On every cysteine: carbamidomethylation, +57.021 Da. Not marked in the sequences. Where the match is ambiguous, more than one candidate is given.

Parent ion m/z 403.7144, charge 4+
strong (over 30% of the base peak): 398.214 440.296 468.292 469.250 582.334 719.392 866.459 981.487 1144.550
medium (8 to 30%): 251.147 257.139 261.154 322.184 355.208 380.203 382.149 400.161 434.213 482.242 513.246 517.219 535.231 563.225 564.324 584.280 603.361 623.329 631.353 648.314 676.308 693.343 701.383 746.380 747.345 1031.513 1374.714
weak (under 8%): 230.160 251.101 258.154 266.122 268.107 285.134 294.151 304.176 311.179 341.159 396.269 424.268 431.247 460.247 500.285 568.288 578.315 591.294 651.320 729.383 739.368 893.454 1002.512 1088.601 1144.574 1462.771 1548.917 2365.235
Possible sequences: {"RTPLYDFHLAHGGK": 0.99}
Modifications: none
Calculated mass: 1610.8318 Da
Mass error: -2.0 ppm
Share of listed intensity explained: 73%
Bonds covered: 10 of 13
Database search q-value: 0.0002
Organism: Mus musculus
Peak assignments:
440.296 → a4
719.392 → y7
468.292 → b4
582.334 → y6
469.250 → y5
398.214 → y4
981.487 → y9
866.459 → y8
1144.550 → y10
400.161 → internal DFH
261.154 → y3
746.380 → b6
513.246 → internal DFHL
563.225 → internal YDFH
322.184 → internal HLA
355.208 → b3
251.147 → internal HL
631.353 → b5
603.361 → a5
257.139 → internal FH-CO
380.203 → y4-H2O
482.242 → y9-H2O++
285.134 → internal FH
266.122 → internal AHG
893.454 → b7
258.154 → b2
230.160 → a2

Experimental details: The sample under study is from Mus musculus. The sample: treatment: proximity-dependent biotinylation of Lima1 interactors; extract: anti-biotin antibody enrichment of biotinylated peptides. Proteins were cut into peptides with trypsin. Analysis was carried out on timsTOF Pro. These are deconvoluted peaks, so an ion of higher charge, the precursor included, can appear at its 1+ m/z.